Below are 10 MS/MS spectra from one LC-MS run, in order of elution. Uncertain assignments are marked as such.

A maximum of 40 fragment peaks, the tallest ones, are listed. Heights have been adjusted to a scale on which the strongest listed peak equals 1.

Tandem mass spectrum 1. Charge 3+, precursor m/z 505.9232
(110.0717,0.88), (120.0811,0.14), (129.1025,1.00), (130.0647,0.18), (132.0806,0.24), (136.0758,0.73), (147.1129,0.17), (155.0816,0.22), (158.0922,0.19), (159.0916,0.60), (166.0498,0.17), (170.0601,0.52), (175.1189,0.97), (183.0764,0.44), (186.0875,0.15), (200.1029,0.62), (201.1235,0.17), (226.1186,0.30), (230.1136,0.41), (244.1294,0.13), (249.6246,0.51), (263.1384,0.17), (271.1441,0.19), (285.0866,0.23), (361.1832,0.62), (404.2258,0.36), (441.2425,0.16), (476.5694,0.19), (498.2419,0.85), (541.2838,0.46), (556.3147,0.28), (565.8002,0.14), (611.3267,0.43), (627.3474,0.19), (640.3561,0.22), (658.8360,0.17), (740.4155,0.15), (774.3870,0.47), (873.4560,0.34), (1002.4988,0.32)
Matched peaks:
* 175.1189 = y1 +R
* 361.1832 = y3 +AD
* 498.2419 = y4 +H
* 249.6246 = y4²⁺
* 611.3267 = y5 +L
* 774.3870 = y6 +Y
* 873.4560 = y7 +V
* 1002.4988 = y8 +E
* 565.8002 = y9²⁺ +K
* 658.8360 = y11²⁺ +AD
* 200.1029 = b2 +AQ
* 158.0922 = y1-NH3
* 183.0764 = b2-NH3
* 244.1294 = int(DK)
* 263.1384 = int(VY)
* 110.0717 = imm. H
* 136.0758 = imm. Y
Peptide call: AQADKEVYLHADR
Confidence: high, 99%
Modified residues: none
Molecular formula: C65H102N20O22
Mass error: +0.0 ppm
Bond coverage: 9 of 12
Stretches of unproven order: A1-Q2, A3-D4, A11-D12

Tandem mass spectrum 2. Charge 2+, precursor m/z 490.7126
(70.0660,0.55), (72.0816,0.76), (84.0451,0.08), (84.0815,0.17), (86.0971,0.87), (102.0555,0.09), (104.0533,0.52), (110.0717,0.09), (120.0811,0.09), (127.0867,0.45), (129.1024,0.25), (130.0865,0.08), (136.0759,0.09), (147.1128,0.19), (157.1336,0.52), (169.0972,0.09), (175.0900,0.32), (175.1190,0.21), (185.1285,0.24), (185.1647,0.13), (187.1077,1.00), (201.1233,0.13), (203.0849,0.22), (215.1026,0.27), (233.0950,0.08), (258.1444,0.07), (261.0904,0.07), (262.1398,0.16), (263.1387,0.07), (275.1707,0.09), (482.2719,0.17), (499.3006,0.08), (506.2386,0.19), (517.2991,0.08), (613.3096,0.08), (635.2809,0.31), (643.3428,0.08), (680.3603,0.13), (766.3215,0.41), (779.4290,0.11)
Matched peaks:
* 175.1190 = y1 +R
* 506.2386 = y4 +EMA
* 635.2809 = y5 +E
* 766.3215 = y6 +M
* 215.1026 = b2 +DV
* 187.1077 = a2
* 72.0816 = imm. V
* 84.0451 = imm. E-H2O
* 102.0555 = imm. E
* 104.0533 = imm. M
Peptide call: DVMEEMAR
Confidence: high, 99%
Modified residues: none
Molecular formula: C38H65N11O15S2
Mass error: +0.4 ppm
Bond coverage: 4 of 7
Stretches of unproven order: D1-V2, E5-A7

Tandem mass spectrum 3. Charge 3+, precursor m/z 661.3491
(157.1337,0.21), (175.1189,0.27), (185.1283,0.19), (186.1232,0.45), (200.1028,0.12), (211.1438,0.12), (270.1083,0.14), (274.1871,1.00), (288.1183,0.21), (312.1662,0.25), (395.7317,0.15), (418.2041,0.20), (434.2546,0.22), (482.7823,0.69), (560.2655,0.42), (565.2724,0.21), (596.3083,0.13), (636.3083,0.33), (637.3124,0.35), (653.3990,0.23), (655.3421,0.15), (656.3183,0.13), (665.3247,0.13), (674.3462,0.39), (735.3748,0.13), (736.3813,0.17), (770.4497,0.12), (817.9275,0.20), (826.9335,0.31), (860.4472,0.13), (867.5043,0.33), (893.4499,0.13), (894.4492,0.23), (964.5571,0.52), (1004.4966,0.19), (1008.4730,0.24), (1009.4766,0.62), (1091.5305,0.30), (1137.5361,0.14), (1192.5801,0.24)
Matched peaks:
* 175.1189 = y1 +R
* 274.1871 = y2 +V
* 674.3462 = y6
* 860.4472 = y8 +SV
* 1004.4966 = y10 +GS
* 1091.5305 = y11 +S
* 1192.5801 = y12 +T
* 665.3247 = y13²⁺ +H
* 826.9335 = y16²⁺ +PLL
* 653.3990 = b7
* 395.7317 = b8²⁺ +H
* 656.3183 = y13-H2O²⁺
* 817.9275 = y16-H2O²⁺
* 312.1662 = b4-H2O
* 596.3083 = b13-H2O²⁺
* 655.3421 = p-H2O³⁺
Peptide call: GSGKPLLHTSGSSVIGDDVR
Confidence: fairly high, 90%
Modified residues: none
Molecular formula: C83H140N26O30
Mass error: +1.3 ppm
Bond coverage: 9 of 19
Stretches of unproven order: G1-K4, P5-L7, G11-S12, S13-V14, I15-D18

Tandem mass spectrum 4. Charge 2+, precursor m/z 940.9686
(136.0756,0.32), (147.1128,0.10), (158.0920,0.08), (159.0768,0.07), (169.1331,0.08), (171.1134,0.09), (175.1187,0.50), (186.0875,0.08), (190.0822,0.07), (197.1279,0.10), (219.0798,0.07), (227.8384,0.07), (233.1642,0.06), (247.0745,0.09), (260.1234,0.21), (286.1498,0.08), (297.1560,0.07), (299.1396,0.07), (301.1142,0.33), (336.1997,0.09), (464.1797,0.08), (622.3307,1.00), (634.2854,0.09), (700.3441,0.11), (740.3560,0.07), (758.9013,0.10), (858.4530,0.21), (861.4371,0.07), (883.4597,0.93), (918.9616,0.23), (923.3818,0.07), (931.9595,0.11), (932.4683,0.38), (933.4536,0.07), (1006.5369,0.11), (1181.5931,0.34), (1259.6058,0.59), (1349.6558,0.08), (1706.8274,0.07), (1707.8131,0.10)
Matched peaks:
* 175.1187 = y1 +R
* 622.3307 = y5
* 1181.5931 = y10
* 883.4597 = y15²⁺
* 247.0745 = b2 +DM
* 700.3441 = b6
* 1259.6058 = b11
* 1706.8274 = b15
* 158.0920 = y1-NH3
* 286.1498 = y2-NH3
* 758.9013 = y13-NH3²⁺
* 219.0798 = a2
* 931.9595 = p-H2O²⁺
* 169.1331 = int(PV-CO)
* 197.1279 = int(PV)
Peptide call: DMTPVRPFLSDATFQR
Confidence: fairly high, 90%
Modified residues: none
Molecular formula: C83H129N23O25S
Mass error: -1.3 ppm
Bond coverage: 5 of 15
Stretches of unproven order: T3-R6, P7-D11, A12-Q15

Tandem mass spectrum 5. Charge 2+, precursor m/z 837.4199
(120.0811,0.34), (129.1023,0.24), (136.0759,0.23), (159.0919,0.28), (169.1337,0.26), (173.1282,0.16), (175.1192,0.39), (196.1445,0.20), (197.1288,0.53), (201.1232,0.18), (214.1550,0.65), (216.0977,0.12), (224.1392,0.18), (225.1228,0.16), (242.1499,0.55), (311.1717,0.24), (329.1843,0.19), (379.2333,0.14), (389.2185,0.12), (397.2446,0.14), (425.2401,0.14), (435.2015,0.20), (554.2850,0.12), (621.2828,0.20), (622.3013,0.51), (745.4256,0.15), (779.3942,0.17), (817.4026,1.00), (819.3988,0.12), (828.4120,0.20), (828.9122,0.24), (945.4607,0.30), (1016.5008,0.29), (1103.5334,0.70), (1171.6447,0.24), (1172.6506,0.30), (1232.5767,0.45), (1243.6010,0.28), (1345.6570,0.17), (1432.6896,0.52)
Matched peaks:
* 175.1192 = y1 +R
* 435.2015 = y3 +ME
* 621.2828 = y4 +W
* 817.4026 = y6 +PV
* 945.4607 = y7 +Q
* 1016.5008 = y8 +A
* 1103.5334 = y9 +S
* 1232.5767 = y10 +E
* 1345.6570 = y11 +L
* 1432.6896 = y12 +S
* 242.1499 = b2 +QL
* 329.1843 = b3 +S
* 224.1392 = b2-H2O
* 225.1228 = b2-NH3
* 311.1717 = b3-H2O
* 425.2401 = b4-NH3
* 554.2850 = b5-NH3
* 214.1550 = a2
* 828.4120 = p-H2O²⁺
* 828.9122 = p-NH3²⁺
* 169.1337 = int(PV-CO)
* 173.1282 = int(LS-CO)
* 197.1288 = int(PV)
* 201.1232 = int(LS)
* 159.0919 = imm. W
Peptide call: QLSLESAQPVWMER
Confidence: high, 99%
Modified residues: none
Molecular formula: C73H116N20O23S
Mass error: +0.6 ppm
Bond coverage: 10 of 13
Stretches of unproven order: Q1-L2, P9-V10, M12-E13

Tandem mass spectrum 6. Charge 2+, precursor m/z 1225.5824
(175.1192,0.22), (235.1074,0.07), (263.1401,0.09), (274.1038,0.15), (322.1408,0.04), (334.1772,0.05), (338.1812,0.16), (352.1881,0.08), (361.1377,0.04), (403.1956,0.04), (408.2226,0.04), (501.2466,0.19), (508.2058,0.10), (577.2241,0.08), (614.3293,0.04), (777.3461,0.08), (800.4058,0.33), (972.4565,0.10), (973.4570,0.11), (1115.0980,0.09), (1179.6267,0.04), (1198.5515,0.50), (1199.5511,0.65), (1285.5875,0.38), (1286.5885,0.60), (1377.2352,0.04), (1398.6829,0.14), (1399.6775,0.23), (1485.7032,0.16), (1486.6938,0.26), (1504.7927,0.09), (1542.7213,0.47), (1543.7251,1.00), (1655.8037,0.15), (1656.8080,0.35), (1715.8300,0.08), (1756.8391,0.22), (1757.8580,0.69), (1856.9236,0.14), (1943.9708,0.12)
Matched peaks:
* 175.1192 = y1 +R
* 338.1812 = y2 +Y
* 501.2466 = y3 +Y
* 614.3293 = y4 +L
* 800.4058 = y5 +W
* 972.4565 = y7 +GD
* 1198.5515 = y9 +PE
* 1285.5875 = y10 +S
* 1398.6829 = y11 +L
* 1485.7032 = y12 +S
* 1542.7213 = y13 +G
* 1655.8037 = y14 +L
* 1756.8391 = y15 +T
* 235.1074 = b2 +YA
* 322.1408 = b3 +S
* 508.2058 = b5 +GE
* 577.2241 = b6-H2O
* 777.3461 = b8-H2O
* 274.1038 = int(SGE)
* 361.1377 = int(SGES)
* 973.4570 = y7 13C
* 1199.5511 = y9 13C
* 1286.5885 = y10 13C
* 1486.6938 = y12 13C
Peptide call: YASGESVTLGSLSPEGDWLYYR
Confidence: high, 99%
Modified residues: none
Molecular formula: C111H160N26O37
Mass error: +2.6 ppm
Bond coverage: 16 of 21
Stretches of unproven order: Y1-A2, G4-E5, S6-V7, P14-E15, G16-D17

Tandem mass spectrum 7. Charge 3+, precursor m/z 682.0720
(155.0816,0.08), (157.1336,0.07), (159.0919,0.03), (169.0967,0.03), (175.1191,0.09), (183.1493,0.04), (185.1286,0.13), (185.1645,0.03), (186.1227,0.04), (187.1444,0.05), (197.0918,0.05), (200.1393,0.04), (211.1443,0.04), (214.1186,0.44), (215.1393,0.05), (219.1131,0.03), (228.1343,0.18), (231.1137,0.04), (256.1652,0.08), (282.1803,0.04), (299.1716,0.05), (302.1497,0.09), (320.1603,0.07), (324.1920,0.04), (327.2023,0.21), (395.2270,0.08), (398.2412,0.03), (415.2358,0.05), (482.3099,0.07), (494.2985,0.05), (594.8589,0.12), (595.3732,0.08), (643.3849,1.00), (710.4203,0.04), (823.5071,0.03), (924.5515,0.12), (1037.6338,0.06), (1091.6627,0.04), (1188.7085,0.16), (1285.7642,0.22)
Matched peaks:
* 175.1191 = y1 +R
* 1091.6627 = y10
* 1188.7085 = y11 +P
* 594.8589 = y11²⁺
* 1285.7642 = y12 +P
* 643.3849 = y12²⁺
* 214.1186 = b2 +VN
* 327.2023 = b3 +I
* 398.2412 = b4 +A
* 200.1393 = y3-NH3²⁺
* 197.0918 = b2-NH3
* 186.1227 = a2
* 155.0816 = int(PG)
* 157.1336 = int(IA-CO)
* 183.1493 = int(LP-CO)
* 185.1286 = int(IA)
* 187.1444 = int(TL-CO)
* 211.1443 = int(LP)
* 215.1393 = int(TL)
* 219.1131 = int(AF)
* 299.1716 = int(NIA)
* 302.1497 = int(AFT-H2O)
* 320.1603 = int(AFT)
Peptide call: VNIAFTLPPGAYATLVIKR
Confidence: fairly high, 90%
Modified residues: none
Molecular formula: C97H158N24O24
Mass error: +3.0 ppm
Bond coverage: 7 of 18
Stretches of unproven order: V1-N2, F5-L7, G10-K18
Probable second peptide in the scan: LNVITIDLPPLR (2+), giving b2 228.1343, y4 482.3099, y6 710.4203, y7 823.5071, y8 924.5515, y9 1037.6338

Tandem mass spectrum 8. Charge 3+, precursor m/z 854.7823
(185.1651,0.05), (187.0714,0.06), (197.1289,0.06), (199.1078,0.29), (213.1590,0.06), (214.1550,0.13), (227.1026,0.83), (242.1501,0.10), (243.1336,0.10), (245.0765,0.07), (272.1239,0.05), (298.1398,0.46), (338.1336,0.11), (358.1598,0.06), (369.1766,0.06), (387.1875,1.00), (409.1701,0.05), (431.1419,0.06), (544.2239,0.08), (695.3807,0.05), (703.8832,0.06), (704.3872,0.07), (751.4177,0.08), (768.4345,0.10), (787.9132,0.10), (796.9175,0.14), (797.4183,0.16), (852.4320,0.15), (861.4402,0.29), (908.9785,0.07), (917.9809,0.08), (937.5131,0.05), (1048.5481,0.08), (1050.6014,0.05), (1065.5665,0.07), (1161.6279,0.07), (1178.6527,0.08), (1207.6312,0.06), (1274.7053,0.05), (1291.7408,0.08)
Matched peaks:
* 387.1875 = y4
* 242.1501 = b2 +QI
* 768.4345 = b7
* 1065.5665 = b10 +PAE
* 1178.6527 = b11 +I
* 1291.7408 = b12 +I
* 703.8832 = b13²⁺ +D
* 796.9175 = b15²⁺ +AD
* 861.4402 = b16²⁺ +E
* 917.9809 = b17²⁺ +L
* 272.1239 = y3-H2O
* 369.1766 = y4-H2O
* 1048.5481 = b10-NH3
* 1161.6279 = b11-NH3
* 1274.7053 = b12-NH3
* 787.9132 = b15-H2O²⁺
* 852.4320 = b16-H2O²⁺
* 908.9785 = b17-H2O²⁺
* 214.1550 = a2
* 185.1651 = int(LV-CO)
* 187.0714 = int(GE)
* 199.1078 = int(EP-CO)
* 213.1590 = int(LV)
* 227.1026 = int(EP)
* 243.1336 = int(EI)
* 245.0765 = int(DE)
* 298.1398 = int(PAE)
* 358.1598 = int(DEL)
* 431.1419 = int(DADE)
* 704.3872 = b13²⁺ 13C
* 797.4183 = b15²⁺ 13C
Peptide call: QIGEALRPAEIIDADELVLEPEAA
Confidence: fairly high, 90%
Modified residues: none
Molecular formula: C112H184N28O40
Mass error: +1.0 ppm
Bond coverage: 10 of 23
Stretches of unproven order: Q1-I2, G3-R7, P8-E10, A14-D15, V18-E20, P21-A24

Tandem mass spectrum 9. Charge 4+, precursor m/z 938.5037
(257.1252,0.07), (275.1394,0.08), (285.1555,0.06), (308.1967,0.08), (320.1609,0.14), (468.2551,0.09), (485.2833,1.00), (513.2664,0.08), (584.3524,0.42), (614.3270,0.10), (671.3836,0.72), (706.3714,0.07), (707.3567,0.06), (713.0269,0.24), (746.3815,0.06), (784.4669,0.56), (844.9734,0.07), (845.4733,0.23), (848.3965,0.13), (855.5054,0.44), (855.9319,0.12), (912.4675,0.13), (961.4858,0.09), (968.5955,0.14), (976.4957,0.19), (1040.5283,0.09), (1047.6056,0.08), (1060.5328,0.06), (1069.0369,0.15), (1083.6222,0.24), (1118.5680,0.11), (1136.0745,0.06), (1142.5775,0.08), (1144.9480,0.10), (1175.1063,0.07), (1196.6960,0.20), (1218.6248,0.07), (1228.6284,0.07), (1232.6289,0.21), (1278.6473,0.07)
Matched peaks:
* 485.2833 = y4
* 584.3524 = y5 +V
* 671.3836 = y6 +S
* 784.4669 = y7 +L
* 855.5054 = y8 +A
* 968.5955 = y9 +L
* 1083.6222 = y10 +D
* 1196.6960 = y11 +L
* 320.1609 = b3 +TAF
* 1218.6248 = b12
* 1136.0745 = b22²⁺
* 468.2551 = y4-NH3
* 257.1252 = int(QQ)
* 285.1555 = int(QGV)
* 308.1967 = int(PPI)
Peptide call: TAFPPIASTFGQATRPSPSDLQQGVLDLALSVPNVR
Confidence: fairly high, 90%
Modified residues: none
Molecular formula: C167H268N46O52
Mass error: +3.1 ppm
Bond coverage: 11 of 35
Stretches of unproven order: T1-F3, P4-Q12, A13-Q22, Q23-V25, P33-R36

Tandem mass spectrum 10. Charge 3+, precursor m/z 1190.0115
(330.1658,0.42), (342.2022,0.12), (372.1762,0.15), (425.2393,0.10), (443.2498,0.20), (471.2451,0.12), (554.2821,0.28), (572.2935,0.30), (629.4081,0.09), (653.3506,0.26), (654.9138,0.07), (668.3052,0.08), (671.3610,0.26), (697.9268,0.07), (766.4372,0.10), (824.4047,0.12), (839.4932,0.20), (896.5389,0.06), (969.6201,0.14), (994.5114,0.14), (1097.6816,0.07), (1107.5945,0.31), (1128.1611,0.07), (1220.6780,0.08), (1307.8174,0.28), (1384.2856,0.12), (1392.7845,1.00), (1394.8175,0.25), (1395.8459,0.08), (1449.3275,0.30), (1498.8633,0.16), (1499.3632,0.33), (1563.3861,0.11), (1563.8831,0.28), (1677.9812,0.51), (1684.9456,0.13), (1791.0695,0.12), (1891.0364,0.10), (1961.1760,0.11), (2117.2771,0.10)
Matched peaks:
* 629.4081 = y6
* 969.6201 = y10
* 1097.6816 = y11 +Q
* 1307.8174 = y13 +PL
* 697.9268 = y14²⁺ +S
* 1677.9812 = y16 +PW
* 839.4932 = y16²⁺
* 1791.0695 = y17 +L
* 1961.1760 = y19 +GI
* 2117.2771 = y21 +GV
* 1392.7845 = y27²⁺
* 1449.3275 = y28²⁺ +L
* 1498.8633 = y29²⁺ +V
* 1563.3861 = y30²⁺ +E
* 330.1658 = b3 +TVE
* 443.2498 = b4 +L
* 572.2935 = b5 +E
* 671.3610 = b6 +V
* 1891.0364 = b18
* 1384.2856 = y27-NH3²⁺
* 425.2393 = b4-H2O
* 554.2821 = b5-H2O
* 653.3506 = b6-H2O
* 766.4372 = b7-H2O
* 342.2022 = int(VEL)
* 372.1762 = int(ELE)
* 471.2451 = int(VELE)
* 1499.3632 = y29²⁺ 13C
* 1563.8831 = y30²⁺ 13C
Peptide call: TVELEVLPSAQFHGVGILPWSPLQGGLLGGVLRK
Confidence: low, 45%
Alternative assignments: TVELEVIPSAQFHGVGILPWSPLQGGLLGGVLRK - low, 45%

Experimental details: The sample comes from Myxococcus xanthus DK 1622. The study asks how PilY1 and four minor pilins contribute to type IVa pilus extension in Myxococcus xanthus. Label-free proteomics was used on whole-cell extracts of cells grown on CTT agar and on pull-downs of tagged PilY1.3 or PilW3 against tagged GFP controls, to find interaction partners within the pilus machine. The sample: strain: DK1622 derivative. For digestion, trypsin was used. Note that the instrument was Q Exactive.